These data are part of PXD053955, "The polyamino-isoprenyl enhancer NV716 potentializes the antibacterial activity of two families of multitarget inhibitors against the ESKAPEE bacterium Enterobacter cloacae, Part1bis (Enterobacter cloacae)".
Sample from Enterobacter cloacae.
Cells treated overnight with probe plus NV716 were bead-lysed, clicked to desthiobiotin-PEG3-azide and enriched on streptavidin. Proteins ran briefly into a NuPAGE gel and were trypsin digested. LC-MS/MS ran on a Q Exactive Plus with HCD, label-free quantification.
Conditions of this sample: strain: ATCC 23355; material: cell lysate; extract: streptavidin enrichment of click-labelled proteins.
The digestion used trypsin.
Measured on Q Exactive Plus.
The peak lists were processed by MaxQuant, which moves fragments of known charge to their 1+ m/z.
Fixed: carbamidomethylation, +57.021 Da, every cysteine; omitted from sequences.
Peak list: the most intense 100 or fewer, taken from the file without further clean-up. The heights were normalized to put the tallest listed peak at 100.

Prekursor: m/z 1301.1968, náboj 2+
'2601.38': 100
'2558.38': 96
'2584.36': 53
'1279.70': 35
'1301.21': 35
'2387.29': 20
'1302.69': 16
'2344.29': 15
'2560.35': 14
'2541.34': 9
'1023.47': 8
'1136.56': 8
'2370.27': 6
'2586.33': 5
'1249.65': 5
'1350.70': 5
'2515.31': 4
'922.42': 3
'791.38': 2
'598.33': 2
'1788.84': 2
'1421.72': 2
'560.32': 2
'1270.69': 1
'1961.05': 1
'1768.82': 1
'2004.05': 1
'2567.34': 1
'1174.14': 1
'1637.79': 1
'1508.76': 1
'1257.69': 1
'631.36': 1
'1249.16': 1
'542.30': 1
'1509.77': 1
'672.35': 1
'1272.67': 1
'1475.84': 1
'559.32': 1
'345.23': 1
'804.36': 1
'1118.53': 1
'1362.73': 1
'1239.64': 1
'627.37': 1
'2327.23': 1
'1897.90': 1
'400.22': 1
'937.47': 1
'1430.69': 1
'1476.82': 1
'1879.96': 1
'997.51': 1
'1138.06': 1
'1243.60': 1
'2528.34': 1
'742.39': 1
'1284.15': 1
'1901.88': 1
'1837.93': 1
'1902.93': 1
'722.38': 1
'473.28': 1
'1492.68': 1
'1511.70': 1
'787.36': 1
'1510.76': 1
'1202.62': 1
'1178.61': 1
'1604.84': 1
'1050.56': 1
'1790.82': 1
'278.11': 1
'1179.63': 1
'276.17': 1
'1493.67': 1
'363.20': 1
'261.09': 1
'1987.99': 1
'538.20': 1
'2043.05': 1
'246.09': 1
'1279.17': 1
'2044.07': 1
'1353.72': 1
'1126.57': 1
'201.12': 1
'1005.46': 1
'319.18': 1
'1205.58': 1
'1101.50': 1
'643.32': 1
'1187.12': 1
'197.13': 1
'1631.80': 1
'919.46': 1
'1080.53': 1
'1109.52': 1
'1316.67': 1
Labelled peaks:
- y2 +TR, 276.17
- y3 +S, 363.20
- y5 +PV, 559.32
- y6 +Y, 722.38
- y8 +SQ, 937.47
- y9 +L, 1050.56
- y10 +Q, 1178.61
- y11 +A, 1249.65
- y12 +L, 1362.73
- y13 +I, 1475.84
- y14 +E, 1604.84
- y17 +PMK[Carbamyl], 2004.05
- y20 +LNR, 2387.29
- b5, 598.33
- b8 +PMK[Carbamyl], 997.51
- b9 +E, 1126.57
- b10 +I, 1239.64
- b17, 2043.05
- y5-NH3, 542.30
- y8-H2O, 919.46
- y20-NH3, 2370.27
- parent, 2601.38
- b17 13C, 2044.07
Likeliest peptide: VDLNRPMK[Carbamyl]EILAQLSQYPVSTR [0.30]